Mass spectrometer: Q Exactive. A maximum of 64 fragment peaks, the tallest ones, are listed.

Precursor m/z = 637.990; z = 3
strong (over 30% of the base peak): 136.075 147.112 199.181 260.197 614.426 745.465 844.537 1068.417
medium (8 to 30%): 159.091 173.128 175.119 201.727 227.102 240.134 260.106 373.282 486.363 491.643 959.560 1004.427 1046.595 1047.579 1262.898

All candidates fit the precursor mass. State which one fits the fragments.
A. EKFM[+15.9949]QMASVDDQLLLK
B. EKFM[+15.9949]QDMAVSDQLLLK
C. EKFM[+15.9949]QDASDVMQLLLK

Option C: EKFM[+15.9949]QDASDVMQLLLK. b and y ions that find a matching peak: 5 for A, 5 for B and 10 for C.

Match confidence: 99%
Interpreted peaks: 147.112 is y1; 240.134 is b2-18; 260.106 is internal-MQ; 260.197 is y2; 373.282 is y3; 486.363 is y4; 614.426 is y5; 745.465 is y6; 844.537 is y7; 959.560 is y8; 1004.427 is b9-64; 1046.595 is y9; 1068.417 is b9